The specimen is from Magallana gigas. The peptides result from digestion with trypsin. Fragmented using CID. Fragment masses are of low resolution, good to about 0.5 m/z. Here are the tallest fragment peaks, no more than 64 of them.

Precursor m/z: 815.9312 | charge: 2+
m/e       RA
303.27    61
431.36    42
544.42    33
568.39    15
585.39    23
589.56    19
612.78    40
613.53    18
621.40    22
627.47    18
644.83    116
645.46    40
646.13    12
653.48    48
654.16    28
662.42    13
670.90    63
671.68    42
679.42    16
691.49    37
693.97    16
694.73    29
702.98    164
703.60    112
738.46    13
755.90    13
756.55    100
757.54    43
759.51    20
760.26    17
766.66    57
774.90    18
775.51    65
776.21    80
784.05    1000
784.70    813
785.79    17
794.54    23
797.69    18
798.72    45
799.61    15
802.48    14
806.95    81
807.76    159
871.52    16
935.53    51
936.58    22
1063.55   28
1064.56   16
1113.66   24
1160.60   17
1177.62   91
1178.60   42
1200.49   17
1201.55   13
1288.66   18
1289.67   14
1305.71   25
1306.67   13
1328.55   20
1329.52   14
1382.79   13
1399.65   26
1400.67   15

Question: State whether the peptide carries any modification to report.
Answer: Yes, the peptide is modified: oxidation on M9.

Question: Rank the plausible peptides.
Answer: LLVQNQDEM(+15.99)LKAGR, 0.99

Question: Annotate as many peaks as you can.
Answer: y3 (303.27) | y4 (431.36) | y5 (544.42) | y11^2 (653.48) | y6 (691.49) | y12^2 (702.98) | y13^2 (759.51) | b7-NH3 (794.54) | prec-H2O^2 (806.95) | prec-NH3^2 (807.76) | y8 (935.53) | y8+i (936.58) | y9 (1063.55) | y9+i (1064.56) | y10 (1177.62) | y10+i (1178.60) | y11 (1305.71) | y11+i (1306.67) | b12 (1399.65) | b12+i (1400.67)

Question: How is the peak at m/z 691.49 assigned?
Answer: Peak at m/z 691.49, assigned y6: the last 6 residues (MLKAGR), charge 1+.

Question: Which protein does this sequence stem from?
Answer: ADP/ATP translocase (CGI_10025401, K1R0Y9), residues 34 to 47 (not unique: other genes encoding it, 2).

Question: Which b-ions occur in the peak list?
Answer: b12.

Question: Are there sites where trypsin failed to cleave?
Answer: 1 left uncut: after K11.